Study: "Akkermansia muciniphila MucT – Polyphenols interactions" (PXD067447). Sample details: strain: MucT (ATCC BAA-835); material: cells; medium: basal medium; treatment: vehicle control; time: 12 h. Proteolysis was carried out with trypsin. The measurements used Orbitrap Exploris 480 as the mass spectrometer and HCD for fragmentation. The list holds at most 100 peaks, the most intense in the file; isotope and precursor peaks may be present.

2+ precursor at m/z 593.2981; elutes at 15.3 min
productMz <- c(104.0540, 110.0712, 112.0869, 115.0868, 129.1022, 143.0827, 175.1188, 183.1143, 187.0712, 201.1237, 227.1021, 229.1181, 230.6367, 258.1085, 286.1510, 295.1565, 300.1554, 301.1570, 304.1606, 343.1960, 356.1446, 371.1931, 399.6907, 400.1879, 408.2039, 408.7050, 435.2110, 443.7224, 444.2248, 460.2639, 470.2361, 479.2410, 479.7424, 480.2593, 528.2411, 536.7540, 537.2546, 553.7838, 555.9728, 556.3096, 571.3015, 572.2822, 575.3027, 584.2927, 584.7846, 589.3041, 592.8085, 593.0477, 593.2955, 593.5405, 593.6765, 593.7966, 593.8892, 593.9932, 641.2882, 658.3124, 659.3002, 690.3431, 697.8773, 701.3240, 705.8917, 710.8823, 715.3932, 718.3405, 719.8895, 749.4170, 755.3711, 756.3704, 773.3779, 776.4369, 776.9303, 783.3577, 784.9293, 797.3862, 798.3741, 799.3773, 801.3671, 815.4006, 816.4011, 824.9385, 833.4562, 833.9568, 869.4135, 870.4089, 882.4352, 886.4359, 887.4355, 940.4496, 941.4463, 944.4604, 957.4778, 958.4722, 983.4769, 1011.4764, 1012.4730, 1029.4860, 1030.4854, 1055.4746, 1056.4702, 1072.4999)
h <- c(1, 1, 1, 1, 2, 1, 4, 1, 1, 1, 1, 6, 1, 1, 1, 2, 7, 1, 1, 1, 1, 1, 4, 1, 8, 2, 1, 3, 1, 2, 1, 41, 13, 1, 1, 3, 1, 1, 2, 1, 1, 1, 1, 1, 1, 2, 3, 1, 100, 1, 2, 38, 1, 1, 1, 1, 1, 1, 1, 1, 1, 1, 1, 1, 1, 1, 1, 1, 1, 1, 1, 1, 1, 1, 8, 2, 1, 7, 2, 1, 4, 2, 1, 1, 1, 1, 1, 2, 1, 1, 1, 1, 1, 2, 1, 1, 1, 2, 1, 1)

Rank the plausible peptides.
1. IDAAPEERER	99%

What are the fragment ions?
y1+ 175.1188, y2+ 304.1606, y3+ 460.2639, y4+ 589.3041, y5+ 718.3405, y6+ 815.4006, y6++ 408.2039, y7+ 886.4359, y7++ 443.7224, y8+ 957.4778, y8++ 479.2410, y9+ 1072.4999, y9++ 536.7540, b2+ 229.1181, b3+ 300.1554, b4+ 371.1931, b8+ 882.4352, b9+ 1011.4764, y2-H2O+ 286.1510, y4-H2O+ 571.3015, y4-NH3+ 572.2822, y5-NH3+ 701.3240, y6-H2O+ 797.3862, y6-NH3+ 798.3741, y6-NH3++ 399.6907, y7-NH3+ 869.4135, y7-NH3++ 435.2110, y8-NH3+ 940.4496, y8-H2O++ 470.2361, y9-NH3+ 1055.4746, y9-NH3++ 528.2411, a2+ 201.1237, a4+ 343.1960, a9+ 983.4769, precursor-H2O++ 584.2927, precursor-NH3++ 584.7846, precursor++ 593.2955, int. AA-CO 115.0868, int. AA 143.0827, int. DA 187.0712, int. PE 227.1021, int. DAA 258.1085, int. PEE 356.1446, int. PEERE 641.2882, imm(R-NH3) 112.0869, b3+ M+1 301.1570, y6++ M+1 408.7050, y7++ M+1 444.2248, y8++ M+1 479.7424, y9++ M+1 537.2546, precursor++ M+1 593.7966, y6-NH3+ M+1 799.3773, y6+ M+1 816.4011, y7-NH3+ M+1 870.4089, y7+ M+1 887.4355, y8-NH3+ M+1 941.4463, b9+ M+1 1012.4730, y9-NH3+ M+1 1056.4702

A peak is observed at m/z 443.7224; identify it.
The m/z 443.7224 peak is y7++, meaning the last 7 residues (APEERER), charge 2+.

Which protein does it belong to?
Elongation factor Tu (tuf, B2UQY9), residues 50 to 59.

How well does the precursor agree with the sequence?
The error is +2.6 ppm relative to the theoretical m/z of 593.2966.

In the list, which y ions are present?
y1, y2, y3, y4, y5, y6, y7, y8 and y9.